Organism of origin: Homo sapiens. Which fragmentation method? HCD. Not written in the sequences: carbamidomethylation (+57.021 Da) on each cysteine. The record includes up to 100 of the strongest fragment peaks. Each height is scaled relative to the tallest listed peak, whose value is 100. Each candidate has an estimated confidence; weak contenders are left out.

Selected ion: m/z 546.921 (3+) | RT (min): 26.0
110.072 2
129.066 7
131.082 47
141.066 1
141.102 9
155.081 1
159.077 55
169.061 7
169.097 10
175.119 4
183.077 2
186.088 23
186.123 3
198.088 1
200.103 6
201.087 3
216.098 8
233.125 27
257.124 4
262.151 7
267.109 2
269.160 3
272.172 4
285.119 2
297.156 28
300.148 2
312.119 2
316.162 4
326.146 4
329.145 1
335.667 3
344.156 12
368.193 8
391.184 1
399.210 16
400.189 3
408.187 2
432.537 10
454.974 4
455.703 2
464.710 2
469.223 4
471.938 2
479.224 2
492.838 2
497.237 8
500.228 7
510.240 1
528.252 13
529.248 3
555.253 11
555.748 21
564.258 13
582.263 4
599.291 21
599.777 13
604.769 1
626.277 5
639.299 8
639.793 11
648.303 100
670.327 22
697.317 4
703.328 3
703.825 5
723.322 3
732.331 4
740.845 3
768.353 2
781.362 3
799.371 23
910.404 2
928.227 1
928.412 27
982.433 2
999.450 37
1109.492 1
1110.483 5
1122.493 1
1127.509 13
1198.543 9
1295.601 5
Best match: SAGQPAQAEEAAEHSR
Confidence: very high, 99%
Modifications: none
Matched intensity: 88%
Backbone bonds with an ion: 14 of 15
Protein: Tigger transposable element-derived protein 5 (TIGD5, Q53EQ6)
Organism: Homo sapiens
Identified fragments: 110.072 immonium H; 129.066 AG internal; 131.082 a2; 141.066 b2-H2O; 141.102 PA-CO internal; 159.077 b2; 169.097 PA internal; 175.119 y1; 183.077 AE-H2O internal; 186.088 GQ internal; 198.088 b3-H2O; 200.103 AQ internal; 201.087 AE internal; 216.098 b3; 257.124 AGQ internal; 262.151 y2; 267.109 EH internal; 297.156 QPA internal; 300.148 y5++; 316.162 a4; 326.146 b4-H2O; 329.145 QAE internal; 335.667 y6++; 344.156 b4; 368.193 PAQA internal; 391.184 y7-H2O++; 399.210 y3; 400.189 y7++; 455.703 y8-H2O++; 464.710 y8++; 497.237 PAQAE internal; 500.228 y9++; 510.240 y4-H2O; 528.252 y4; 555.253 y10-H2O++; 555.748 y10-NH3++; 564.258 y10++; 582.263 y5-NH3; 599.291 y5; 599.777 y11++; 626.277 PAQAEE internal; 639.299 y12-H2O++; 639.793 y12-NH3++; 648.303 y12++; 670.327 y6; 703.328 y13-H2O++; 703.825 y13-NH3++; 732.331 y14-NH3++; 740.845 y14++; 781.362 y7-H2O; 799.371 y7; 910.404 y8-H2O; 928.412 y8; 982.433 y9-NH3; 999.450 y9; 1109.492 y10-H2O; 1110.483 y10-NH3; 1127.509 y10; 1198.543 y11; 1295.601 y12